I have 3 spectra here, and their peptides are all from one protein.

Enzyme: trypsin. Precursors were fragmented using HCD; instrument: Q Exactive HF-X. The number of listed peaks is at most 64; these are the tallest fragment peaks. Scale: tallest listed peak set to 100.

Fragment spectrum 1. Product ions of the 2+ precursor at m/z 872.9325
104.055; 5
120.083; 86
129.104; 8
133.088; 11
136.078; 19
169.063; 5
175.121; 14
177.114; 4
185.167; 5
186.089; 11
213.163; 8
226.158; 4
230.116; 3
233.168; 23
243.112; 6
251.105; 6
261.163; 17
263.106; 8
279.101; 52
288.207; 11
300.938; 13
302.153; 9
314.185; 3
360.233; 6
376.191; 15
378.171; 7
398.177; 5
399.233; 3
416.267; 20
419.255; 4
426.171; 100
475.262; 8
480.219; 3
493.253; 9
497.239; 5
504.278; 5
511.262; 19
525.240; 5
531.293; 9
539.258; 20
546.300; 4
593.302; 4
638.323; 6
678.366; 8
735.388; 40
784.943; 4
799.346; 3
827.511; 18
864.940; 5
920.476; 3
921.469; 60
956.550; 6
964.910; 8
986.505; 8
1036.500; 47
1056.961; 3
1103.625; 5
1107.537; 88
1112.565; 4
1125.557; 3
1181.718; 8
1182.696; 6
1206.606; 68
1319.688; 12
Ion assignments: imm. F = 120.083; imm. Y = 136.078; y1 = 175.121; internal IV-CO = 185.167; internal IV = 213.163; internal FI-CO = 233.168; a2 = 251.105; internal FI = 261.163; internal DF = 263.106; b2 = 279.101; y2 = 288.207; internal FIV = 360.233; internal DFI = 376.191; a3 = 398.177; y3 = 416.267; b3 = 426.171; internal DFIV = 475.262; a4 = 511.262; y4 = 531.293; b4 = 539.258; b5 = 638.323; y5 = 678.366; y6 = 735.388; y7 = 921.469; y8 = 1036.500; y9 = 1107.537; y10 = 1206.606; y11 = 1319.688
Peptide matches:
* YDFIVADWGFDQLR 0.99

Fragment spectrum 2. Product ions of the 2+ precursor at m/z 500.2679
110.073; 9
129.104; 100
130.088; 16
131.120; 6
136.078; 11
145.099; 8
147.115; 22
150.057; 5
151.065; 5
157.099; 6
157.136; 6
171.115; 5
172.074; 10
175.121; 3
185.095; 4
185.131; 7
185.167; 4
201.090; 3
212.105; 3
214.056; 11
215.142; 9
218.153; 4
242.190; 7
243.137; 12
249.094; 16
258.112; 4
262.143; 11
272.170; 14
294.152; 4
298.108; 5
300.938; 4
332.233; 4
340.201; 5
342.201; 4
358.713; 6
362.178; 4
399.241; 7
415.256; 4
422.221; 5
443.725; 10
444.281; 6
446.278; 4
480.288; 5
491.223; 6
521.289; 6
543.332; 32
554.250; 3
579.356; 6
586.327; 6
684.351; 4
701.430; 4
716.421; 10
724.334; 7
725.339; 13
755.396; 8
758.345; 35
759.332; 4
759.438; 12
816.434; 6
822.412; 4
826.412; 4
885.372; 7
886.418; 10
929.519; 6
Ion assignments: y1-H2O = 129.104; y1-NH3 = 130.088; imm. Y = 136.078; y1 = 147.115; b2 = 242.190; y2 = 262.143; y7++ = 443.725; b4 = 446.278; y4 = 554.250; y6 = 758.345
Peptide matches:
* LKGFYEDK 0.98
Apparently also in the isolation window: GNIHVYAVK (2+, m/z 500.79): b2 = 172.074; b4 = 422.221; y4 = 480.288; b5 = 521.289; y5 = 579.356; b6 = 684.351; y6 = 716.421; b7 = 755.396

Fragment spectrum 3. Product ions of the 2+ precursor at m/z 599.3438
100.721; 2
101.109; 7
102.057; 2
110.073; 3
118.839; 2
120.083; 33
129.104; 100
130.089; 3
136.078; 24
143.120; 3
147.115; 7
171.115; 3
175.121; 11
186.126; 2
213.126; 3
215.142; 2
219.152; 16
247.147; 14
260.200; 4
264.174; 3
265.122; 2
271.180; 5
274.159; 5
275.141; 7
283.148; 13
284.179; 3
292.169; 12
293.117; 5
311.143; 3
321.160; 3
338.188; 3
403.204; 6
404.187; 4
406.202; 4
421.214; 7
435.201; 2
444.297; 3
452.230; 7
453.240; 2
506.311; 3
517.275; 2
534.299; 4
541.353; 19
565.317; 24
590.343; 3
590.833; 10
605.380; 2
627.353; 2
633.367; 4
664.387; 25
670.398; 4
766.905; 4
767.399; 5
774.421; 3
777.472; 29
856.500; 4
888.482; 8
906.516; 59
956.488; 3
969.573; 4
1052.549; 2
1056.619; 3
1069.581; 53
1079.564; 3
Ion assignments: a1 = 101.109; imm. E = 102.057; imm. Y = 136.078; y1 = 175.121; a2 = 264.174; internal YE-CO = 265.122; b2-H2O = 274.159; b2-NH3 = 275.141; b2 = 292.169; internal YE = 293.117; y2-NH3 = 321.160; y2 = 338.188; b3-H2O = 403.204; b3-NH3 = 404.187; internal YEL = 406.202; b3 = 421.214; y3-NH3 = 435.201; y3 = 452.230; b4-NH3 = 517.275; b4 = 534.299; y4 = 565.317; prec-H2O++ = 590.343; prec-NH3++ = 590.833; b5 = 633.367; y5 = 664.387; y6 = 777.472; y7 = 906.516; y8-NH3 = 1052.549; y8 = 1069.581
Peptide matches:
* KYELVLNYR 0.99

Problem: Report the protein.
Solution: YutD family protein (RAK27_00070, A0AAW9JXW3, Carnobacterium maltaromaticum).

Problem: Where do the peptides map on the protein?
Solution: KYELVLNYR (55-63), YDFIVADWGFDQLR (82-95), LKGFYEDK (96-103).

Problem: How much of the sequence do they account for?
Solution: 13% coverage, from 31 of 245 residues.